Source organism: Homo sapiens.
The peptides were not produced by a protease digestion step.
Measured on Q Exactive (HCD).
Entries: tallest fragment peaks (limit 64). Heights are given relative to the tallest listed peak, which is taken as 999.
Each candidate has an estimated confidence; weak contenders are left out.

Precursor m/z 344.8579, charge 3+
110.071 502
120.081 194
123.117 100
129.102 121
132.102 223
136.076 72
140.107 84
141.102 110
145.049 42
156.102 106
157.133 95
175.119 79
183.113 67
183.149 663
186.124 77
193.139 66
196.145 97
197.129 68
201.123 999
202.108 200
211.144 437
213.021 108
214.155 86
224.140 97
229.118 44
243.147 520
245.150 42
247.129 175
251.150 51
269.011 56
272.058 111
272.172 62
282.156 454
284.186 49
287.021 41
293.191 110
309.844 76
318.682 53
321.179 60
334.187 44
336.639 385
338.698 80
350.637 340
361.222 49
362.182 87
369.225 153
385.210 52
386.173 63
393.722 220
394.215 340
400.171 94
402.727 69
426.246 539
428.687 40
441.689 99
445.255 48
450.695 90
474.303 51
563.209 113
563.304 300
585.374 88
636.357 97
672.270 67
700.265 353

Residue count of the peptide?
Number of residues: 10.

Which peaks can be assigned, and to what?
201.12 is a2, 426.25 is y4, 110.07 is immonium H, 282.16 is y5 2+, 394.22 is y8-NH3 2+, 563.30 is y5, 369.23 is y3, 338.70 is y6 2+, 402.73 is y8 2+, 272.17 is y2, 229.12 is b2

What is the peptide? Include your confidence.
EVAGLHGPRP (prob. 99%)

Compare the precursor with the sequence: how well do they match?
+0.6 ppm, based on a calculated m/z of 344.8577.